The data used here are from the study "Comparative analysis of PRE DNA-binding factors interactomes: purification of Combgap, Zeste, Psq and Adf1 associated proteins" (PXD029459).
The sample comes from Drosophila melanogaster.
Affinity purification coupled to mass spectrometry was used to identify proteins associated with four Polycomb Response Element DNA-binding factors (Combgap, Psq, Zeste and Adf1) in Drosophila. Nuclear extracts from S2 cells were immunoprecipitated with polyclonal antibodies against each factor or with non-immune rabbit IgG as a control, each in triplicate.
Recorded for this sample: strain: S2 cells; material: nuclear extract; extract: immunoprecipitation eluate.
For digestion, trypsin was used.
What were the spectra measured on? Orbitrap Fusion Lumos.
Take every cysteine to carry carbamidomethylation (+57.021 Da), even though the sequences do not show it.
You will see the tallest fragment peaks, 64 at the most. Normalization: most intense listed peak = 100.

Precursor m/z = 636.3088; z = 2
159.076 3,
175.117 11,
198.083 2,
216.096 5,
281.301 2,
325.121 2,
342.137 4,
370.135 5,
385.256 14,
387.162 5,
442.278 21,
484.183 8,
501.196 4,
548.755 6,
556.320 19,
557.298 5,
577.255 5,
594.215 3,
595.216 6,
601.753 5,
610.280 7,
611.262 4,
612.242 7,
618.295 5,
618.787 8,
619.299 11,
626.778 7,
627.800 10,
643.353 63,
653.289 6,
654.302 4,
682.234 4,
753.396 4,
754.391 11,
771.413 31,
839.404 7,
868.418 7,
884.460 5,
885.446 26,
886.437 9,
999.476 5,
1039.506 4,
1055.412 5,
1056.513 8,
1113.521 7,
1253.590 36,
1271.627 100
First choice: TGGGNNQSNGPLR (0.99)
PTMs: none
Calculated mass: 1270.6014 Da
Mass error: +1.3 ppm
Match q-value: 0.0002
Protein: Rasputin (rin, Q9NH72)
Location: 663-675
Taxon: Drosophila melanogaster
Ion assignments:
159.076 b2
175.117 y1
198.083 b3-H2O
216.096 b3
370.135 b5-NH3
385.256 y3
387.162 b5
442.278 y4
484.183 b6-NH3
501.196 b6
548.755 y11-NH3++
556.320 y5
611.262 b7-H2O
612.242 b7-NH3
627.800 prec-NH3++
643.353 y6
753.396 y7-H2O
754.391 y7-NH3
771.413 y7
868.418 y8-NH3
885.446 y8
1039.506 y10-NH3
1056.513 y10
1113.521 y11